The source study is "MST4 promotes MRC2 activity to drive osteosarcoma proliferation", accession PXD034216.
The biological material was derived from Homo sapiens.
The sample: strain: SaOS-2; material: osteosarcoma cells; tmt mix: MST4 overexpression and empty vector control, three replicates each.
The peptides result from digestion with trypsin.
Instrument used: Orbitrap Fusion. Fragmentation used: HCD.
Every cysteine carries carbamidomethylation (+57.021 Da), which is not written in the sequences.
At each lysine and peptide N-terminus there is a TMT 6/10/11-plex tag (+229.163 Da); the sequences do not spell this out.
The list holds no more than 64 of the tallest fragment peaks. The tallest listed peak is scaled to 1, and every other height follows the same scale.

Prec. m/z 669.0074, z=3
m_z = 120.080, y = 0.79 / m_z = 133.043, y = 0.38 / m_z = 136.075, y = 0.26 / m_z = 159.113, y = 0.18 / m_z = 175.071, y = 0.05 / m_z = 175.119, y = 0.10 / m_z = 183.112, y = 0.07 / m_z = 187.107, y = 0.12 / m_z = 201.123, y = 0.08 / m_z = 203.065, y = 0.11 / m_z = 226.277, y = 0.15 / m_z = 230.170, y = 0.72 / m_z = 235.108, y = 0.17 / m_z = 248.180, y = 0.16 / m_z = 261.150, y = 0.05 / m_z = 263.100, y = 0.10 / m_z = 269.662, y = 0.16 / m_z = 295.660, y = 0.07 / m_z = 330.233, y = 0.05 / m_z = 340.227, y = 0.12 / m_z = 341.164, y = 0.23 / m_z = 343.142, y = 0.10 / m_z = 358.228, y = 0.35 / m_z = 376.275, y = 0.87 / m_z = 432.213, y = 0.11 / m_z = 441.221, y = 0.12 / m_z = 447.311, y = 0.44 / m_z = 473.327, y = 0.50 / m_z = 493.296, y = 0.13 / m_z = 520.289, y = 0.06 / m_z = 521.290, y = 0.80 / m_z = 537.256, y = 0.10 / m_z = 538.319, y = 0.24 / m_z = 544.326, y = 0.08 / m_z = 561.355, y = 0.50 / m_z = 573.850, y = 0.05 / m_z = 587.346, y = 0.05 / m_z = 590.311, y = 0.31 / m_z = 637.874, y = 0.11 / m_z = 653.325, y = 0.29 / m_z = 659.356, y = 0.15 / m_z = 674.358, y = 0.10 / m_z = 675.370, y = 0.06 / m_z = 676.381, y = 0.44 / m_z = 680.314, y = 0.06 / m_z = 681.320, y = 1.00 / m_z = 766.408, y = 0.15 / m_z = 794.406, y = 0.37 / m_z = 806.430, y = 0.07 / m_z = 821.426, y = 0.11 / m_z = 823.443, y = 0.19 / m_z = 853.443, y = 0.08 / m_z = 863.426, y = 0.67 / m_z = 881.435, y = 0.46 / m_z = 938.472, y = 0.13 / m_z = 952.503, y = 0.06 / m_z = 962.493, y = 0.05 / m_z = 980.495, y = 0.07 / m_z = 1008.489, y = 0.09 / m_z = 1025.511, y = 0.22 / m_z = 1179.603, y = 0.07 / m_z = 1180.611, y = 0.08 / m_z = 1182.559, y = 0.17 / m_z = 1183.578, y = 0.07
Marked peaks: y1 = 376.275, y2 = 447.311, y3 = 561.355, y4 = 676.381, y5 = 823.443, y6 = 938.472, y7 = 1025.511, b2 = 358.228, b3 = 521.290, b4 = 681.320, b5 = 794.406, b6 = 881.435, b7 = 980.495, b9 = 1182.559, y3-NH3 = 544.326, y4-NH3 = 659.356, y5-NH3 = 806.430, y7-NH3 = 1008.489, b6-H2O = 863.426, b7-H2O = 962.493, a2 = 330.233, a3 = 493.296, a4 = 653.325, a5 = 766.408, a6 = 853.443, a7 = 952.503, internal SV-CO = 159.113, internal SD-CO = 175.071, internal LS-H2O = 183.112, internal SV = 187.107, internal LS = 201.123, internal SD = 203.065, internal AY = 235.108, internal DF = 263.100, imm. F = 120.080, imm. C(cam) = 133.043, imm. Y = 136.075, tag ion = 230.170
Rank 1: GAYCLSVSDFDNAK
Chance of being right: 99%
Molecular formula: C82[13C]8H139N19[15N]2O28S
Mass error: -1.2 ppm
Protein: Proto-oncogene tyrosine-protein kinase Src (SRC, P12931)
Position in protein: 185-198
Protein's organism: Homo sapiens
Observed mass: 2004.000 Da
Residues the ladder does not order: G1-A2